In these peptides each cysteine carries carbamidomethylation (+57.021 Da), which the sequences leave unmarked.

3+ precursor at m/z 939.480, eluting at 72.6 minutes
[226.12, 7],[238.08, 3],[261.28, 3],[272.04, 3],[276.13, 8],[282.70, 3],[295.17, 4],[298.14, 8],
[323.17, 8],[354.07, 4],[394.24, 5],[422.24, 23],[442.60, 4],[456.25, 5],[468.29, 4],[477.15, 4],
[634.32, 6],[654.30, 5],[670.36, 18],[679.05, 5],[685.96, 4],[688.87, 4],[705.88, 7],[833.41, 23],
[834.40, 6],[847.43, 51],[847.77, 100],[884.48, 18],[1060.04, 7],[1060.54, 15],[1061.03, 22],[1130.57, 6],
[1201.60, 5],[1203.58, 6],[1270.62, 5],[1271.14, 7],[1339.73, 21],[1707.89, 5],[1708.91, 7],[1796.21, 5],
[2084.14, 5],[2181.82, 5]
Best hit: FQPPQVPDQAPAEAPTEKTEVSPVPR at M+1
Assignment confidence: moderate, 75%
Also possible: FQPPQ[+0.9840]VPDQAPAEAPTEKTEVSPVPR - very weak, 10%
Peak annotations, taking the likeliest candidate: 468.29 [y4], 884.48 [y8], 1339.73 [y12], 670.36 [y12²⁺], 705.88 [y13²⁺], 1707.89 [y16], 1060.04 [y20²⁺], 847.43 [y24³⁺], 276.13 [b2], 847.77 [y24³⁺ 13C], 1060.54 [y20²⁺ 13C], 1708.91 [y16 13C]

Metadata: The specimen is from Homo sapiens. Sample details: material: cultured cells; fraction: HILIC fraction 13. Enzyme: trypsin. Fragmentation was carried out by HCD.